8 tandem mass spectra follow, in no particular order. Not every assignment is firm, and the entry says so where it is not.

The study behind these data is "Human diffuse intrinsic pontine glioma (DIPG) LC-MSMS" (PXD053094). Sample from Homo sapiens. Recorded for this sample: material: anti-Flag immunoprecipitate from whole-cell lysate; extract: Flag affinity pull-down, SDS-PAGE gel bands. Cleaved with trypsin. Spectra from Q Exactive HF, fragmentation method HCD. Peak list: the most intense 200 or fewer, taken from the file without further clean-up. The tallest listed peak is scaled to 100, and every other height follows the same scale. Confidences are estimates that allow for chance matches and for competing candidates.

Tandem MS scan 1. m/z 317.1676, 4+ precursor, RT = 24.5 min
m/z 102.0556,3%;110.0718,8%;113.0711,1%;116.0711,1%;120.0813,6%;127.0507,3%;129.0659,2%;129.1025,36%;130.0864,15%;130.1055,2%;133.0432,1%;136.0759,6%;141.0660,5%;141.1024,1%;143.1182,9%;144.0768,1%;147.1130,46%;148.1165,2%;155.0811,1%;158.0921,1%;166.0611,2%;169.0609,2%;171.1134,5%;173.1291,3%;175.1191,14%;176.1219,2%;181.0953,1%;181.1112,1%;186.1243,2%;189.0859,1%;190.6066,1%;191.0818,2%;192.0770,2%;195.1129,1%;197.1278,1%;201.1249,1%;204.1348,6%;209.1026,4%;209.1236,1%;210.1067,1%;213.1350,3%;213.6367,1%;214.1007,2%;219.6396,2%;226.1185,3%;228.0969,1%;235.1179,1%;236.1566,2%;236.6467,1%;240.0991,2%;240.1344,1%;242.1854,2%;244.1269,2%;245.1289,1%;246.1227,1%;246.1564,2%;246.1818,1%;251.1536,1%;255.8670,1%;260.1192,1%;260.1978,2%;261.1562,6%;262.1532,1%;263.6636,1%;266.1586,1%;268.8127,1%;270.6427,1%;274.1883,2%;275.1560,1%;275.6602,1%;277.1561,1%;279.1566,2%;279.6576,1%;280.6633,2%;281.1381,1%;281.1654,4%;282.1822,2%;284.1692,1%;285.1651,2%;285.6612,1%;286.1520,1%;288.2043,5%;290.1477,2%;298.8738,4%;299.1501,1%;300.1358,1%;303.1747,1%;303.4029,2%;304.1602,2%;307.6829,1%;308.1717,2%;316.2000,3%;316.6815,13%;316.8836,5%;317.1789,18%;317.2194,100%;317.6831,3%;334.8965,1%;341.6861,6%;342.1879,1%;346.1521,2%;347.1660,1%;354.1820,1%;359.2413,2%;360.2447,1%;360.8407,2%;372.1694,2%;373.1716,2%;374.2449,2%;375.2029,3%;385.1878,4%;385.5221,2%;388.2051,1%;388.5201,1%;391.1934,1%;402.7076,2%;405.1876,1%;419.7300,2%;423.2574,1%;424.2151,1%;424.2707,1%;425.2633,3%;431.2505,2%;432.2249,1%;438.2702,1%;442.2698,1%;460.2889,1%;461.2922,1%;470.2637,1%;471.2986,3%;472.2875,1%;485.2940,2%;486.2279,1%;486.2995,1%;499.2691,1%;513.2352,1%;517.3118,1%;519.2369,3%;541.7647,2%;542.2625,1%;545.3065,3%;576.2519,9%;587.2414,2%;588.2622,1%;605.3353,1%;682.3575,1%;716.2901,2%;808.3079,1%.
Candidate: none found

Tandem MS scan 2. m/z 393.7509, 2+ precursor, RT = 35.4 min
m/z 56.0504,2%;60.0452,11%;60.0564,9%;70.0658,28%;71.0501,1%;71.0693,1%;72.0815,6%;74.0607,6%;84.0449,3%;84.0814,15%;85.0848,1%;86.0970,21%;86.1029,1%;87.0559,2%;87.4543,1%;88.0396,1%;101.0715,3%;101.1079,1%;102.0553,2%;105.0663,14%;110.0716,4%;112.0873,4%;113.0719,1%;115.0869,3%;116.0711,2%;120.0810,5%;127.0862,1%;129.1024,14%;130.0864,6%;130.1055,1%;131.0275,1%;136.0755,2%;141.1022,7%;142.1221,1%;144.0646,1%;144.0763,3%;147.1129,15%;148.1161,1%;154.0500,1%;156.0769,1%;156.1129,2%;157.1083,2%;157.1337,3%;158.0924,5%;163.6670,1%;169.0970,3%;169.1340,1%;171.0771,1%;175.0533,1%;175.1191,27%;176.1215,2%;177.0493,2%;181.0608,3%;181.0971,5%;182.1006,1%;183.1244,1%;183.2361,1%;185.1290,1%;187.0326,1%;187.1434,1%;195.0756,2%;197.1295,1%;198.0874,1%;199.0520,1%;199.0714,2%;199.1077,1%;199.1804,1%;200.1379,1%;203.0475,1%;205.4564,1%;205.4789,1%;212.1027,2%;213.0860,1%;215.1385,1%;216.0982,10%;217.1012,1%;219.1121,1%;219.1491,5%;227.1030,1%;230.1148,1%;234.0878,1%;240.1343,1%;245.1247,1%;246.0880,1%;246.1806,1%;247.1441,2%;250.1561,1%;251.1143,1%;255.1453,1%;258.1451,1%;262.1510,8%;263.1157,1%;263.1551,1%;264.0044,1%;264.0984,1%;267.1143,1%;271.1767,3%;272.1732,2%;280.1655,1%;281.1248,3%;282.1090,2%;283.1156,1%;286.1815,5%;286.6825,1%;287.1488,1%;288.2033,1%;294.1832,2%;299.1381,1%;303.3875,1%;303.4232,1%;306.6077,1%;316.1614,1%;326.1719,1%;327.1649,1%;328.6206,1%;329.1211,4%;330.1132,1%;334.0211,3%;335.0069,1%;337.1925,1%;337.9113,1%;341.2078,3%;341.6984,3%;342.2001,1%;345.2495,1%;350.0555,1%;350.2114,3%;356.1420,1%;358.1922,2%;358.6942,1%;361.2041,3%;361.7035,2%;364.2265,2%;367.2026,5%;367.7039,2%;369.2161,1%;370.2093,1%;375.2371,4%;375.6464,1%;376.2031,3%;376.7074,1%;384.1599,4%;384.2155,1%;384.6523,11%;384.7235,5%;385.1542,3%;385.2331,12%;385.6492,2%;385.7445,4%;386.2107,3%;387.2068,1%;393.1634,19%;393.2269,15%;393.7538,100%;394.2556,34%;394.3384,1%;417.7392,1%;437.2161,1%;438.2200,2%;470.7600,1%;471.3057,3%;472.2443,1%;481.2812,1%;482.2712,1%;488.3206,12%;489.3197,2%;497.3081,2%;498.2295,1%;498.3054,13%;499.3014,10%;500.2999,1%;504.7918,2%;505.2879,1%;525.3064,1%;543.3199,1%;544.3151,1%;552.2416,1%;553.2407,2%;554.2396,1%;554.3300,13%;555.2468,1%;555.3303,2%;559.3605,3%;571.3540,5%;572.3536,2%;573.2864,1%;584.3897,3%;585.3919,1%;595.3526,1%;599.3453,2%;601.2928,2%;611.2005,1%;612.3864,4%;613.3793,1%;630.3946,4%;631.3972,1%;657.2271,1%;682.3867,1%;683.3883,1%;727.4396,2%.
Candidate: RAASLLR, highly likely
Modified residues: none; Monoisotopic mass: 785.4872 Da; Precursor error: +0.1 ppm; Bonds covered: 6 of 6; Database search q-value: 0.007
Peak labels: 60.0452 = imm. S | 86.0970 = imm. L/I | 112.0873 = imm. R-NH3 | 157.1083 = y1-H2O | 158.0924 = y1-NH3 | 175.1191 = y1 | 176.1215 = y1 M+1 | 212.1027 = int. AAS-H2O | 230.1148 = int. AAS | 250.1561 = b5(2+) | 271.1767 = y2-NH3 | 288.2033 = y2 | 385.2331 = precursor-NH3(2+) | 386.2107 = b4 | 393.7538 = precursor(2+) | 394.2556 = precursor(2+) M+1 | 471.3057 = a5 | 482.2712 = b5-NH3 | 488.3206 = y4 | 489.3197 = y4 M+1 | 499.3014 = b5 | 500.2999 = b5 M+1 | 559.3605 = y5 | 584.3897 = a6 | 585.3919 = a6 M+1 | 595.3526 = b6-NH3 | 612.3864 = b6 | 630.3946 = y6 | 631.3972 = y6 M+1

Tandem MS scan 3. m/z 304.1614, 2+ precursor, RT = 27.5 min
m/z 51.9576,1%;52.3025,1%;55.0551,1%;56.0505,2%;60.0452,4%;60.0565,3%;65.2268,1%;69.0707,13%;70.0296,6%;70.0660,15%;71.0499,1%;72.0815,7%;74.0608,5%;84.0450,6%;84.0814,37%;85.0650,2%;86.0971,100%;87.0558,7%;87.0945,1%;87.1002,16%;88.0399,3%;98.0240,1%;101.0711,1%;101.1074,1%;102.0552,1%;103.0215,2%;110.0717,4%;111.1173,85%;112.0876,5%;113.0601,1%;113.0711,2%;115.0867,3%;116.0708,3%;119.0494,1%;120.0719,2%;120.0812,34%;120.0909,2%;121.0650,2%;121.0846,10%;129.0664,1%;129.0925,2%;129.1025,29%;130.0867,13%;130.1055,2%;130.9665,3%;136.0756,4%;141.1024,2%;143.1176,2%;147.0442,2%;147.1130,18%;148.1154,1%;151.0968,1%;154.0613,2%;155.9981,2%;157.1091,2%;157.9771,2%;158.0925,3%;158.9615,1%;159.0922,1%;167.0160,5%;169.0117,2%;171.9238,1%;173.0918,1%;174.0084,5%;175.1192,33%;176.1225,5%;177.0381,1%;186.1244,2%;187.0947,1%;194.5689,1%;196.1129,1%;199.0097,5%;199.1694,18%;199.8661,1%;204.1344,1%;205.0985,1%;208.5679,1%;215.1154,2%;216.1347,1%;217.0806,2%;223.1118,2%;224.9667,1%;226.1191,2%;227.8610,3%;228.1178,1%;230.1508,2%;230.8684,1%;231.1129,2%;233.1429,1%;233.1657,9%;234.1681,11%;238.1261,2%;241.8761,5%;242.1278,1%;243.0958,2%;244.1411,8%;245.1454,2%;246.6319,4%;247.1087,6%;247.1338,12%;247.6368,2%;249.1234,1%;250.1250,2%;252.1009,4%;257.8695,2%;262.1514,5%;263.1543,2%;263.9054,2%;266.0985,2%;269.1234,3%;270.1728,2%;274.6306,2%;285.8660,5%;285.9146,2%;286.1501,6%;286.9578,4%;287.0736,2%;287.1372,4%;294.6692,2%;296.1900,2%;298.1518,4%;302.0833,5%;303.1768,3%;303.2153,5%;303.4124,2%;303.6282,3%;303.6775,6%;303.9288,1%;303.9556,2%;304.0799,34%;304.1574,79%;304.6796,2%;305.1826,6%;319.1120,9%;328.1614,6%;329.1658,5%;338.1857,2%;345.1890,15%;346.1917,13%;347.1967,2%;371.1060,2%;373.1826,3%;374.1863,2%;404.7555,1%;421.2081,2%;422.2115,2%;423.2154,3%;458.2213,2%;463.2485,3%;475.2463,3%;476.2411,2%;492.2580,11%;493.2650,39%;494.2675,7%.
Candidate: none found

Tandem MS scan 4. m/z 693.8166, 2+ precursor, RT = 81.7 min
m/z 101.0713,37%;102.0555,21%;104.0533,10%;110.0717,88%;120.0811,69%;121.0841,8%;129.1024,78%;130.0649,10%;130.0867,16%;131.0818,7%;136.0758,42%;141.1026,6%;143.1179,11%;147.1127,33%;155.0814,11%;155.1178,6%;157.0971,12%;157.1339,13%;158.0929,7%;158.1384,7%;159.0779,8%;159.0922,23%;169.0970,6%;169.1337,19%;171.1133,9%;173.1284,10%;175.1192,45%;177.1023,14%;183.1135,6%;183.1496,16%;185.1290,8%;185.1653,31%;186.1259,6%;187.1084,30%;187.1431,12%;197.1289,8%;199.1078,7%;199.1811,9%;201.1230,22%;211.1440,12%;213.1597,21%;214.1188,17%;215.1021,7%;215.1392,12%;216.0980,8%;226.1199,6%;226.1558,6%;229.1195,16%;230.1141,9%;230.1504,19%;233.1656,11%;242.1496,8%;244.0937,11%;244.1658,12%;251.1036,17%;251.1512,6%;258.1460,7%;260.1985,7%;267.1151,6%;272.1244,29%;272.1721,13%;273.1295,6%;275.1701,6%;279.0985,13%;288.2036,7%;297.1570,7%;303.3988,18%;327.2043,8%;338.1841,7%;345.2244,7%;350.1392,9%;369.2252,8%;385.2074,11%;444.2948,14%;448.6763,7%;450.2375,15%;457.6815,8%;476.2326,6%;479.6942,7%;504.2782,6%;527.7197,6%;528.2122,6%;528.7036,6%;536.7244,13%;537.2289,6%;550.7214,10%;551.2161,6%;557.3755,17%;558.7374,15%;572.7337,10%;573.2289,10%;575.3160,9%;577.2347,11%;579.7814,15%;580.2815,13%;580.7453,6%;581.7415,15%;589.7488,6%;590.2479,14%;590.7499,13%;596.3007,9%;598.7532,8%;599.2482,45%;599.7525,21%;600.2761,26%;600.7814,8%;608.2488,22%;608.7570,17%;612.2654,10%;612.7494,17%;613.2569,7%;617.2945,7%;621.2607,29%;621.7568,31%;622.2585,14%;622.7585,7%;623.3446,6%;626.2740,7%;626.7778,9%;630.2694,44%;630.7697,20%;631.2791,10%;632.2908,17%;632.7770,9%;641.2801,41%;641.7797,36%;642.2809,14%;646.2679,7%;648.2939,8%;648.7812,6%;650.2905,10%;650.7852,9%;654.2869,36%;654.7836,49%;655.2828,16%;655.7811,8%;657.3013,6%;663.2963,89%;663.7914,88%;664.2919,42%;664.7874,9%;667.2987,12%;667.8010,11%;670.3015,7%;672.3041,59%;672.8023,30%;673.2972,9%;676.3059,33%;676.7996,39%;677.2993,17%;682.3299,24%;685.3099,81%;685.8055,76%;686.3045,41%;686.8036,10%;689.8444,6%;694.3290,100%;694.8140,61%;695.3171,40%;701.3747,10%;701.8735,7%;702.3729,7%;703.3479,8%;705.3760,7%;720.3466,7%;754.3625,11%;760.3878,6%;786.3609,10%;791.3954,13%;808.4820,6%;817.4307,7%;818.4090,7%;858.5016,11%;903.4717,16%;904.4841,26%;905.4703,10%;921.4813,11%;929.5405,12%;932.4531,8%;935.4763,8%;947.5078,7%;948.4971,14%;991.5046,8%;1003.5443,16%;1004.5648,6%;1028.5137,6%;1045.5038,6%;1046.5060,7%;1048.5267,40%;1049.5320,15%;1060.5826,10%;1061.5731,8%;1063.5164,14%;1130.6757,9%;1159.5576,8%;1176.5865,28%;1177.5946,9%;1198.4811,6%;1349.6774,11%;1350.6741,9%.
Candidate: not identified

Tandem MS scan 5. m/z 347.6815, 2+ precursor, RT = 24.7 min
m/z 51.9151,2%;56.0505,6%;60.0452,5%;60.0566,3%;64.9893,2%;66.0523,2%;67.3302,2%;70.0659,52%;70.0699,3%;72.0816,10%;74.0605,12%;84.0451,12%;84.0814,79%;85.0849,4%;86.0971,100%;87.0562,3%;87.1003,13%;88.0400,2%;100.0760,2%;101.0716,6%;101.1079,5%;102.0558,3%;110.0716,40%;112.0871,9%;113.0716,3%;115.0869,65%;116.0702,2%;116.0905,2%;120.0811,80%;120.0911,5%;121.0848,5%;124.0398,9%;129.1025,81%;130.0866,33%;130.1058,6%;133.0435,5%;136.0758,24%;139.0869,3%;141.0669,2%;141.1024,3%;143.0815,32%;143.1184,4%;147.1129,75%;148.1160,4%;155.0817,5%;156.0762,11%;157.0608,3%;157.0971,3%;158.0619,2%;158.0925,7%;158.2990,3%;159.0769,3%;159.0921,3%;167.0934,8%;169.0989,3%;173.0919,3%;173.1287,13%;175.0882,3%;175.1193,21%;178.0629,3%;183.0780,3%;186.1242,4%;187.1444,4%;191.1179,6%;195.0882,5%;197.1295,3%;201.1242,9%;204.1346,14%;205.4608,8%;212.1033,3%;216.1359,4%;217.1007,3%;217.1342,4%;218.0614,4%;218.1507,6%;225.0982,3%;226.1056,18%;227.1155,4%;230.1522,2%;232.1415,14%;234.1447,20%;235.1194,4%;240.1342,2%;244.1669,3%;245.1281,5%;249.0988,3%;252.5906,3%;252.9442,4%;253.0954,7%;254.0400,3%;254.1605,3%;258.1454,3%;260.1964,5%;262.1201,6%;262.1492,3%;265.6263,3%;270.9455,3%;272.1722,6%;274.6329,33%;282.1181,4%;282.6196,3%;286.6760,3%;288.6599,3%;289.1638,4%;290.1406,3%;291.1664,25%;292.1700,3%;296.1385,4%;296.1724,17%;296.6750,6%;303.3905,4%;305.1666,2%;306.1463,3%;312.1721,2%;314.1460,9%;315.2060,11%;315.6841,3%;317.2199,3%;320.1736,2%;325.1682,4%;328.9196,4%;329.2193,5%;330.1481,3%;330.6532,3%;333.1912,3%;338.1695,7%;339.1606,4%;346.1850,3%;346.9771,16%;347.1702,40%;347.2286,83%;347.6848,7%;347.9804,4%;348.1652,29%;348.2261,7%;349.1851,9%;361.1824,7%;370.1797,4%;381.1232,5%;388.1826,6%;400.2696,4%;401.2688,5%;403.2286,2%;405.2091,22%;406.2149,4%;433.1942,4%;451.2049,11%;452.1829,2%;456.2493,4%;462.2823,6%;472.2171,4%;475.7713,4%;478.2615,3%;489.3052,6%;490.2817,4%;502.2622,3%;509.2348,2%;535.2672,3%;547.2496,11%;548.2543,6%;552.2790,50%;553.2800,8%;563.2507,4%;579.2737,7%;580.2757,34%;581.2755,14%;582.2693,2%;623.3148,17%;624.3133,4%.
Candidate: AAFNSGK, highly likely
Modified residues: none; Monoisotopic mass: 693.3446 Da; Precursor error: +5.5 ppm; Bonds covered: 6 of 6; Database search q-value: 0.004; Source protein: Glyceraldehyde-3-phosphate dehydrogenase (GAPDH, P04406); Taxon: Homo sapiens
Peak labels: 60.0452 = imm. S | 84.0814 = imm. K-NH3 | 85.0849 = imm. K-NH3 M+1 | 87.0562 = imm. N | 101.1079 = imm. K | 115.0869 = a2 | 116.0905 = a2 M+1 | 120.0811 = imm. F | 121.0848 = imm. F M+1 | 129.1025 = y1-H2O | 130.0866 = y1-NH3 | 130.1058 = y1-H2O M+1 | 143.0815 = b2 | 147.1129 = y1 | 148.1160 = y1 M+1 | 186.1242 = y2-H2O | 204.1346 = y2 | 291.1664 = y3 | 292.1700 = y3 M+1 | 388.1826 = y4-NH3 | 405.2091 = y4 | 406.2149 = y4 M+1 | 552.2790 = y5 | 553.2800 = y5 M+1 | 623.3148 = y6 | 624.3133 = y6 M+1

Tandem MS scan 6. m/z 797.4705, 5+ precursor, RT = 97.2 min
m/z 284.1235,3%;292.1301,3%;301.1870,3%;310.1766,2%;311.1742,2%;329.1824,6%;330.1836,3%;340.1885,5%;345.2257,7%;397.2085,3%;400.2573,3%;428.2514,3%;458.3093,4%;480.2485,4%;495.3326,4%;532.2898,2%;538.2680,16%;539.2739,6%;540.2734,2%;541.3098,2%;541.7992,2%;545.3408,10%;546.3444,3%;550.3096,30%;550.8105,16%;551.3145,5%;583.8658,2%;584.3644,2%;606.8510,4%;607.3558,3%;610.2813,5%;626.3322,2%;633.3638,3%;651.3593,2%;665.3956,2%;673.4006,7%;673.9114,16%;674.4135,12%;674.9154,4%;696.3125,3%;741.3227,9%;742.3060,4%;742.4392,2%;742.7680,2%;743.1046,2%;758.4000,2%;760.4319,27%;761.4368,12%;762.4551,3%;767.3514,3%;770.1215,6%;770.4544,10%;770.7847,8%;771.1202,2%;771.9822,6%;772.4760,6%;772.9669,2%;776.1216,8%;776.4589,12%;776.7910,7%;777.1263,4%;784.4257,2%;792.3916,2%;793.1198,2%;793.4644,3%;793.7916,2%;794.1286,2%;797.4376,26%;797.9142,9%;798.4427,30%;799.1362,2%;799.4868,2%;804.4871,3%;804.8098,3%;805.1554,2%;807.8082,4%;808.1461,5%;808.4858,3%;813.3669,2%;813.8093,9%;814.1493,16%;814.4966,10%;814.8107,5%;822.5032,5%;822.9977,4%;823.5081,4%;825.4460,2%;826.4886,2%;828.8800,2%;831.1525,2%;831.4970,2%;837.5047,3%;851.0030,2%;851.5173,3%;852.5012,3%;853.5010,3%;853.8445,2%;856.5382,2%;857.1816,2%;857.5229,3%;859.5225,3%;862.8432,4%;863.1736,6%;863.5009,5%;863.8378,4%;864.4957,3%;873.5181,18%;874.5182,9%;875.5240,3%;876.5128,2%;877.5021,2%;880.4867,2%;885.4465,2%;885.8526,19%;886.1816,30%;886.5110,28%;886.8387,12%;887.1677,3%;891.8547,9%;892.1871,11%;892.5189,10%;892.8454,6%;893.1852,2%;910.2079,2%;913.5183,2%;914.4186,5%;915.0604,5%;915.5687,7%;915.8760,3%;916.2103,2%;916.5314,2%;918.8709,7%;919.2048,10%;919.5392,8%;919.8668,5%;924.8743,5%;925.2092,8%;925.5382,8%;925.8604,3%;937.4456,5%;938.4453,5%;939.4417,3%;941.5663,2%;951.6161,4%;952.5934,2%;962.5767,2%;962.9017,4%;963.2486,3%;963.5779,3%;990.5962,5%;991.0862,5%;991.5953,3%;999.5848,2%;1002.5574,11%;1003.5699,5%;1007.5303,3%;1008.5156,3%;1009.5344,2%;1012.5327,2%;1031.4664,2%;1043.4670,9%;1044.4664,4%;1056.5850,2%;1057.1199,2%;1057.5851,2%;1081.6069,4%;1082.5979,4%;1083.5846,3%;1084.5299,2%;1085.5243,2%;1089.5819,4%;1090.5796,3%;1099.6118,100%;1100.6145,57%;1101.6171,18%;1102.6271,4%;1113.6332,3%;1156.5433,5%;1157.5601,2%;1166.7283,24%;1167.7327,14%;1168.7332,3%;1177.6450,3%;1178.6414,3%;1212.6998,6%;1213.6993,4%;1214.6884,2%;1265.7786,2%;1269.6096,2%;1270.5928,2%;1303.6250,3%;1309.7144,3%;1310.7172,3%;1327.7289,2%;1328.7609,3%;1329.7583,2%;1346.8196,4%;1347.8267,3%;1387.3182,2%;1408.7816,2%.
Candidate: unassigned

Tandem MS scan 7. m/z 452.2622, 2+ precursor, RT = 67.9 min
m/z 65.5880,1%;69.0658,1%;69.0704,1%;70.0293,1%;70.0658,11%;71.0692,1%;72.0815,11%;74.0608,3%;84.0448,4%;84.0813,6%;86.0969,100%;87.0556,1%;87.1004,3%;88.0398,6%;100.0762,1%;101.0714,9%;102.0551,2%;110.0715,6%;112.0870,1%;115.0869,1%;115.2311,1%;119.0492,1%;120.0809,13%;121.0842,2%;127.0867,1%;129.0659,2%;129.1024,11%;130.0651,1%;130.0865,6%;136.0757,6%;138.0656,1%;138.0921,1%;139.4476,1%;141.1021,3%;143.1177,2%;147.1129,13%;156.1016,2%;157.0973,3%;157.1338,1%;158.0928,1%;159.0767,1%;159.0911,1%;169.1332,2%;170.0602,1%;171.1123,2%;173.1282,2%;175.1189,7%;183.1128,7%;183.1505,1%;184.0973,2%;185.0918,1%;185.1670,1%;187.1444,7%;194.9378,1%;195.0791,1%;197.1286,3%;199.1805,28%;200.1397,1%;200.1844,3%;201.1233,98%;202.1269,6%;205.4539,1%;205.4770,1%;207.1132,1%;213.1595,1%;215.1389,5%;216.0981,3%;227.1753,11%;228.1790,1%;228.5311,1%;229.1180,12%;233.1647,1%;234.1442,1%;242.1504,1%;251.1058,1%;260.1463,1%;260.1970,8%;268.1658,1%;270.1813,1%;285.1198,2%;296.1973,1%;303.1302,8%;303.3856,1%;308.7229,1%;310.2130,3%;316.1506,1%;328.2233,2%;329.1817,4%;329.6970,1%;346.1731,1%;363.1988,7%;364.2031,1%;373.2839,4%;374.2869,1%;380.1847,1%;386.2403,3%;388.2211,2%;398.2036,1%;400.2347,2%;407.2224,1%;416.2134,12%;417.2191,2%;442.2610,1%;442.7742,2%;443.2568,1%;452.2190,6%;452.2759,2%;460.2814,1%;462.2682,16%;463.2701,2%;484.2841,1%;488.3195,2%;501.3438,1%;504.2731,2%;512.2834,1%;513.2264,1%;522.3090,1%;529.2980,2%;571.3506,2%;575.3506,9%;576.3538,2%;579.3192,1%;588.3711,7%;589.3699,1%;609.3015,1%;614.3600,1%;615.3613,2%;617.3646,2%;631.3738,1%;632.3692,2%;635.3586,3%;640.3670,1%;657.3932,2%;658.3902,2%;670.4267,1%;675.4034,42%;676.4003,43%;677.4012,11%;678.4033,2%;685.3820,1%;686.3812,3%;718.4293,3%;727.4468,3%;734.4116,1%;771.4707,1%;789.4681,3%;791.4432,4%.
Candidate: DLSSQLLK, highly likely
Modified residues: none; Monoisotopic mass: 902.5073 Da; Precursor error: +2.8 ppm; Bonds covered: 6 of 7; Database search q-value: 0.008; Source protein: Cytoplasmic dynein 1 heavy chain 1 (DYNC1H1, Q14204); Taxon: Homo sapiens
Peak labels: 84.0448 = imm. Q-NH3 | 84.0813 = imm. K-NH3 | 86.0969 = imm. L/I | 87.1004 = imm. L/I M+1 | 88.0398 = a1 | 101.0714 = imm. Q | 129.1024 = y1-H2O | 130.0865 = y1-NH3 | 147.1129 = y1 | 199.1805 = int. LL-CO | 200.1844 = int. LL-CO M+1 | 201.1233 = a2 | 202.1269 = a2 M+1 | 216.0981 = int. SQ | 227.1753 = int. LL | 228.1790 = int. LL M+1 | 229.1180 = b2 | 242.1504 = int. QL | 260.1970 = y2 | 285.1198 = int. SSQ-H2O | 303.1302 = int. SSQ | 316.1506 = b3 | 329.1817 = int. SQL | 373.2839 = y3 | 374.2869 = y3 M+1 | 416.2134 = int. LSSQ | 417.2191 = int. LSSQ M+1 | 443.2568 = precursor-H2O(2+) | 501.3438 = y4 | 513.2264 = b5-H2O | 571.3506 = y5-NH3 | 588.3711 = y5 | 589.3699 = y5 M+1 | 657.3932 = y6-H2O | 675.4034 = y6

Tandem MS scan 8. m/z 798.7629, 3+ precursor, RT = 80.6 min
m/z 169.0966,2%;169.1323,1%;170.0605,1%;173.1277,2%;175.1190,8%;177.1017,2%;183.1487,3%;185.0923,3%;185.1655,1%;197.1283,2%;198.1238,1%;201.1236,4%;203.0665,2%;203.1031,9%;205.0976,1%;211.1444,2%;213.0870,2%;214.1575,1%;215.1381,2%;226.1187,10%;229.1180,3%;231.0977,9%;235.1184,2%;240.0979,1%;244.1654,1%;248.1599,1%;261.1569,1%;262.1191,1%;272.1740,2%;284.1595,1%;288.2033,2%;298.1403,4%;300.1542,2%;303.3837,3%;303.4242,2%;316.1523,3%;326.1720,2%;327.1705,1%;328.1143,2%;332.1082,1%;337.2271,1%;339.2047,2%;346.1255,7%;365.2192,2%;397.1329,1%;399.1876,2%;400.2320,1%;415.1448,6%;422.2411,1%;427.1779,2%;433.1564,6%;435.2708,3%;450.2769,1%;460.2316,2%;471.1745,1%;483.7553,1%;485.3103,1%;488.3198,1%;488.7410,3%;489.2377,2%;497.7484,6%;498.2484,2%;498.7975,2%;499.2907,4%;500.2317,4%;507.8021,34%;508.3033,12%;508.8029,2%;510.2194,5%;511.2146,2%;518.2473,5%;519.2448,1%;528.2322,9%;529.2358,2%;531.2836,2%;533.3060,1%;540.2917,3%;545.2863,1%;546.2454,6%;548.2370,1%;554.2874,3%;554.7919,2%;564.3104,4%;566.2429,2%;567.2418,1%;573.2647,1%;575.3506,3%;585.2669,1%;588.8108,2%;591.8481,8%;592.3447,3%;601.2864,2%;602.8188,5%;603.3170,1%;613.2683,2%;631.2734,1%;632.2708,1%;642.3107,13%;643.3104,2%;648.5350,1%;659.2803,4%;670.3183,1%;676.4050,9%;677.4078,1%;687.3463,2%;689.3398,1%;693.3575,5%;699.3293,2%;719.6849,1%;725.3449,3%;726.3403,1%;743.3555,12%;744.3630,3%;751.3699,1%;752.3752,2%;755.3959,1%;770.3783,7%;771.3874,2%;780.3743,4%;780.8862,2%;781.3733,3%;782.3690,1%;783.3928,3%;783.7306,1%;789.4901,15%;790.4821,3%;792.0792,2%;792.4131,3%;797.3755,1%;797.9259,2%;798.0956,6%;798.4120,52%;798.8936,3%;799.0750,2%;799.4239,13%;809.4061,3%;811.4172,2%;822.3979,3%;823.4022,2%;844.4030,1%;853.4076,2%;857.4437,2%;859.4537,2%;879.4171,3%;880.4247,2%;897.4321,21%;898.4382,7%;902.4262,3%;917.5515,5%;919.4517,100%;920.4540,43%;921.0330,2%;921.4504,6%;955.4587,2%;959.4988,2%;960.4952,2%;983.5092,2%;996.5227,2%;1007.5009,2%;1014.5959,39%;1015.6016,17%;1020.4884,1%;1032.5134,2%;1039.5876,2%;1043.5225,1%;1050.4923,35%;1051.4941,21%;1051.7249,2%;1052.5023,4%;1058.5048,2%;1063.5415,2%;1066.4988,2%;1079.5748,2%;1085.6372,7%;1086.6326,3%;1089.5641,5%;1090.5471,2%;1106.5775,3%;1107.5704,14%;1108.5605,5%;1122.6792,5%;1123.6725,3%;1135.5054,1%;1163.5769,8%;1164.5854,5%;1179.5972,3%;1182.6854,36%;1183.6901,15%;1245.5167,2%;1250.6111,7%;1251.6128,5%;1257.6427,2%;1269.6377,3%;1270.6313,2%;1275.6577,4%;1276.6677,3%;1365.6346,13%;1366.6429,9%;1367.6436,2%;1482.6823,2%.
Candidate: unidentified